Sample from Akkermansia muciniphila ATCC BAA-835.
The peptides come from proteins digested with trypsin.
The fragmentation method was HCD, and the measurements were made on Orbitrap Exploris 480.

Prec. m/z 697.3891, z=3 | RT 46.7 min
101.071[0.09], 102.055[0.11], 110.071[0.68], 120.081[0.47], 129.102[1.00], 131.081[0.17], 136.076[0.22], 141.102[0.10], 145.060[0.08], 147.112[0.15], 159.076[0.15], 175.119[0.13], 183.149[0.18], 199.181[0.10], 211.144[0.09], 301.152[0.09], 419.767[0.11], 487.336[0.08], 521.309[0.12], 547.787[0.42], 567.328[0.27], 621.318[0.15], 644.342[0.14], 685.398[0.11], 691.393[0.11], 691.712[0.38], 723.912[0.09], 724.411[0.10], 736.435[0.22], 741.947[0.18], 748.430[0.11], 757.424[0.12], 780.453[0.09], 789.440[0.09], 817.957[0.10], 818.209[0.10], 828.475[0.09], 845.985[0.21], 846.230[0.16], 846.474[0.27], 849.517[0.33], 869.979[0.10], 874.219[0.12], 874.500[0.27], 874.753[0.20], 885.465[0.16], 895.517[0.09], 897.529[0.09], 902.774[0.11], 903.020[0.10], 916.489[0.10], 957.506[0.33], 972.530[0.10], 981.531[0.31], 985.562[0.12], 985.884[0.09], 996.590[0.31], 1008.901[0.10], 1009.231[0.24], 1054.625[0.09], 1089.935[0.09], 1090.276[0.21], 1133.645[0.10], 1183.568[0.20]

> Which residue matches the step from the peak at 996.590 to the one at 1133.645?
Measured gap 137.055 versus residue mass 137.059: a match to histidine (H).

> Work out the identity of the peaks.
147.112 (y1 +K), 521.309 (y4 +FNL), 736.435 (y6 +SK), 849.517 (y7 +L), 996.590 (y8 +F), 1133.645 (y9 +H), 567.328 (y9^2), 723.912 (y12^2 +LAE), 780.453 (y13^2 +L), 845.985 (y14^2 +M), 895.517 (y15^2 +V), 981.531 (y17^2 +GD), 301.152 (b3 +KGD), 644.342 (b6 +VML), 757.424 (b7 +L), 828.475 (b8 +A), 957.506 (b9 +E), 547.787 (b10^2 +H), 621.318 (b11^2 +F), 972.530 (b17^2), 129.102 (y1-H2O), 691.393 (prec-H2O^3), 691.712 (prec-NH3^3), 102.055 (imm(E)), 110.071 (imm(H)), 120.081 (imm(F)), 724.411 (y12^2 iso1)

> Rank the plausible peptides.
KGDVMLLAEHFLSKFNLK (firm, 99%)

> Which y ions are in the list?
y1, y4, y6, y7, y8, y9, y12, y13, y14, y15 and y17.